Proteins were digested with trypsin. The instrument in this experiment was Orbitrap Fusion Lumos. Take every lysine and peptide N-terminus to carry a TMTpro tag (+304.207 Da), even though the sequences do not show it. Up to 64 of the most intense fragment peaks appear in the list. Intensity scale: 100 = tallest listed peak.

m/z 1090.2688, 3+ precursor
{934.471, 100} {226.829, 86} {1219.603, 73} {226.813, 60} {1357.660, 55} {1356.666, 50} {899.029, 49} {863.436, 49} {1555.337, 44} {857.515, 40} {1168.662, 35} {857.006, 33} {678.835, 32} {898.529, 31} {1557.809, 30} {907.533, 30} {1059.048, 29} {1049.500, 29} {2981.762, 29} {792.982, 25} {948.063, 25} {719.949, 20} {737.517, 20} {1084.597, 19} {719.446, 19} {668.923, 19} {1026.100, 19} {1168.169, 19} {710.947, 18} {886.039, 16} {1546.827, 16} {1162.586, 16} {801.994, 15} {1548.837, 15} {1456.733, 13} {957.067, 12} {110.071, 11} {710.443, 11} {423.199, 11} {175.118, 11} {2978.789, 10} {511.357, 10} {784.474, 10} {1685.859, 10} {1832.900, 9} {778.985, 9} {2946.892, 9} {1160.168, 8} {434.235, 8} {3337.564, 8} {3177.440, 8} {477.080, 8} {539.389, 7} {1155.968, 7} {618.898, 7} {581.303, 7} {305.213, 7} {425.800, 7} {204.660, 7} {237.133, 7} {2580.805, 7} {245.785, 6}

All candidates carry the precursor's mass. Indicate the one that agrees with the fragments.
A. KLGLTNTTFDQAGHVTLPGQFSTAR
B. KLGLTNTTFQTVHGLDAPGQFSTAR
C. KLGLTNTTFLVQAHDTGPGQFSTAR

Choose B, KLGLTNTTFQTVHGLDAPGQFSTAR. Matches (b and y ions) = 9 for A, 19 for B and 9 for C.

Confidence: firm, 99%
Interpreted peaks:
110.071	H immonium
175.118	y1
237.133	int. VH
305.213	whole tag
423.199	int. HGLD
425.800	b2(2+)
434.235	y4
581.303	y5
668.923	b7(2+)
678.835	y13(2+)
710.443	b8-18(2+)
710.947	b8-18(2+)+i
719.446	b8(2+)
719.949	b8(2+)+i
737.517	b1
784.474	b9-17(2+)
792.982	b9(2+)
857.006	b10(2+)
857.515	b10(2+)+i
863.436	y8
898.529	b11-18(2+)
899.029	b11-17(2+)
907.533	b11(2+)
934.471	y9
948.063	b12-18(2+)
957.067	b12(2+)
1049.500	y10
1084.597	precursor-17(3+)
1162.586	y11
1168.169	b16(2+)
1168.662	b16(2+)+i
1219.603	y12
1356.666	y13
1357.660	y13+i